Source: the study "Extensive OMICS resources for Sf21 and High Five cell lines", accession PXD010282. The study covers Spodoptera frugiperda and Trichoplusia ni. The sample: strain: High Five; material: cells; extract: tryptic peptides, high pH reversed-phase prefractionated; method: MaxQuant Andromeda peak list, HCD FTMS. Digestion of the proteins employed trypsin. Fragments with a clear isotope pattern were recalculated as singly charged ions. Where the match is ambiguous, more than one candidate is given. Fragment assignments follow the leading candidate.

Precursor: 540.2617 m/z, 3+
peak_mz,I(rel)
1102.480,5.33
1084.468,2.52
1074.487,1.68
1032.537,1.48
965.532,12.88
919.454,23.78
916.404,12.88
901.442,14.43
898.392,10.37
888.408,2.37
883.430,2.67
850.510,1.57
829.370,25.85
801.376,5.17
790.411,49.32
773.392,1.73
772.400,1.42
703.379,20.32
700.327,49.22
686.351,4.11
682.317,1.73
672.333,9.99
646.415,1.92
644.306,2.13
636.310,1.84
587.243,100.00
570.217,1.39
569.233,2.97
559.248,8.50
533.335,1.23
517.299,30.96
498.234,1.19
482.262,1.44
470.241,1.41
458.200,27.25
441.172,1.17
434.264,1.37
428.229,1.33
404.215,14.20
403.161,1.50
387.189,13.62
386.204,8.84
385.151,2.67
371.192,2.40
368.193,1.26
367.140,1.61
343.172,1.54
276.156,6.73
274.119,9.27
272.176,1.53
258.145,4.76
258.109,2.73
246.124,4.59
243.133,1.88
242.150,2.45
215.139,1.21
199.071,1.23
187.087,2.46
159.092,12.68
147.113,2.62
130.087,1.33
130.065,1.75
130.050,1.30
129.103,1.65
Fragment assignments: 147.113 (y1), 276.156 (y2), 404.215 (y3), 517.299 (y4), 703.379 (y5), 790.411 (y6), 919.454 (y7), 1032.537 (y8), 343.172 (b3), 458.200 (b4), 587.243 (b5), 700.327 (b6), 829.370 (b7), 916.404 (b8), 1102.480 (b9), 129.103 (y1-H2O), 130.087 (y1-NH3), 258.145 (y2-H2O), 386.204 (y3-H2O), 387.189 (y3-NH3), 686.351 (y5-NH3), 772.400 (y6-H2O), 773.392 (y6-NH3), 901.442 (y7-H2O), 441.172 (b4-NH3), 569.233 (b5-H2O), 570.217 (b5-NH3), 682.317 (b6-H2O), 898.392 (b8-H2O), 1084.468 (b9-H2O), 559.248 (a5), 672.333 (a6), 801.376 (a7), 888.408 (a8), 1074.487 (a9), 215.139 (EL-CO internal), 242.150 (IQ internal), 243.133 (EL internal), 246.124 (SW-CO internal), 258.109 (QE internal), 274.119 (SW internal), 371.192 (IQE internal), 385.151 (ESW-H2O internal), 403.161 (ESW internal), 428.229 (WIQ internal), 159.092 (imm W)
Proposed peptide: RDADELESWIQEK - 99%
Modifications: none; Formula: C69H107N19O26; Calculated mass: 1617.7635 Da; Error: -0.1 ppm; Backbone bonds with an ion: 10 of 12; Neutral mass: 1617.763 Da; Order taken from the database: R1-A3